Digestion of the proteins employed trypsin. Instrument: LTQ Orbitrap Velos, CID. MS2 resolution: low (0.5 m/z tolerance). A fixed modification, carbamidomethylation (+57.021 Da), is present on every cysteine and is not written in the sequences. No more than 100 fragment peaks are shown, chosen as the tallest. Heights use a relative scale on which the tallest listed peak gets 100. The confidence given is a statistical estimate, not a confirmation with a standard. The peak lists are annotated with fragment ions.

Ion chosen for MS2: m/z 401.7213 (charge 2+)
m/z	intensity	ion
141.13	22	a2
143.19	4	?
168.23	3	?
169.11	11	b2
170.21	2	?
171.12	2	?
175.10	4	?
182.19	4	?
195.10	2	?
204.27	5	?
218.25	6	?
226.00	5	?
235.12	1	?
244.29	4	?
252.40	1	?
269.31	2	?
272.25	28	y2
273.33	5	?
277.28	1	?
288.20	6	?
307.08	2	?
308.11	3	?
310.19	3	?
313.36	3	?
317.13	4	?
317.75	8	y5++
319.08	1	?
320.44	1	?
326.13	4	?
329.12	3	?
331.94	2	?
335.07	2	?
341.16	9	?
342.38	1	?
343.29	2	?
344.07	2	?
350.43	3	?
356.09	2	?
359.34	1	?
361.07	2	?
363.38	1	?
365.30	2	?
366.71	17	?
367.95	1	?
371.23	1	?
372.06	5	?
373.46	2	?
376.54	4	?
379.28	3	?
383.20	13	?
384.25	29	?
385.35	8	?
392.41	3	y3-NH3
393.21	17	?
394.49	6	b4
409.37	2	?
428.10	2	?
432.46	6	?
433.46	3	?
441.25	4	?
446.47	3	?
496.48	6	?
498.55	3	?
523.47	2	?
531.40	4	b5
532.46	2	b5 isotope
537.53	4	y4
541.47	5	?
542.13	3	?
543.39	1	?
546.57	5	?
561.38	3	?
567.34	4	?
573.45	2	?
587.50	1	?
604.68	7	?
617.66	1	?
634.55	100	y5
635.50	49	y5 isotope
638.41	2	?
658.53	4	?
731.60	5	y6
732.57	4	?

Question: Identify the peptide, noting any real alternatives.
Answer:
1. APPQHPR [0.98]

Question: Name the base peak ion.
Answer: The ion observed at m/z 634.55 is y5. It represents the last 5 residues (PQHPR), charge 1+.

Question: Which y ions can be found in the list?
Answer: y2, y4, y5 and y6.

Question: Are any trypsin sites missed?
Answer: The peptide contains none.

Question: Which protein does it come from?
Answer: LsmAD domain-containing protein (A0A8R2M2H2), residues 383 to 389 (not unique: other genes encoding it, 4).